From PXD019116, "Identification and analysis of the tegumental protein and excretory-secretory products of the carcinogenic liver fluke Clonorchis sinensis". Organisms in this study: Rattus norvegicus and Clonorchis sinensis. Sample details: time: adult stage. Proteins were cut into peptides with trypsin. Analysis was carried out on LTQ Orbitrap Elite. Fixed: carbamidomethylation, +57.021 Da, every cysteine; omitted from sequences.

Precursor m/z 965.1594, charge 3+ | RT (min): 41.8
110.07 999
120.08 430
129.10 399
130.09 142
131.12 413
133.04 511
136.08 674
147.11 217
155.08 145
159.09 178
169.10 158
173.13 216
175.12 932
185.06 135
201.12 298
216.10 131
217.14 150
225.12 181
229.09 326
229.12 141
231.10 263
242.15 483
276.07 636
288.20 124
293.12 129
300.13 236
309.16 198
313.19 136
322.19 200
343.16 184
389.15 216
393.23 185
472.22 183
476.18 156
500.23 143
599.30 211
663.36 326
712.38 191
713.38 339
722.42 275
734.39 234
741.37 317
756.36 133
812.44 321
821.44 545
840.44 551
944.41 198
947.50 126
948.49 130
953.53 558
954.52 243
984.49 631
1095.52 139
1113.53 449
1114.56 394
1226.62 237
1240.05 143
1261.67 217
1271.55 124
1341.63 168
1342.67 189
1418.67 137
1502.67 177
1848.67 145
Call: LQASGFHVLPAASLCDIEYSAGNVAFR, probability 99%
Modified residues: only the fixed ones | Bond coverage: 15 of 26 | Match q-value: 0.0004
Fragment ions:
- y1, 175.12
- y2, 322.19
- y3, 393.23
- y6, 663.36
- y7, 734.39
- y8, 821.44
- y9, 984.49
- y10, 1113.53
- y11, 1226.62
- y12, 1341.63
- b2, 242.15
- b3, 313.19
- b7, 741.37
- b8, 840.44
- b9, 953.53
- y10-H2O, 1095.52
- b2-NH3, 225.12
- b13-H2O, 1261.67
- a8, 812.44
- internal PA, 169.10
- internal SL-CO, 173.13
- internal SL, 201.12
- internal ASG, 216.10
- internal DI, 229.12
- internal CD, 276.07
- internal EY, 293.12
- internal LCD, 389.15
- internal SLCD, 476.18
- imm H, 110.07
- imm F, 120.08
- imm C(cam), 133.04
- imm Y, 136.08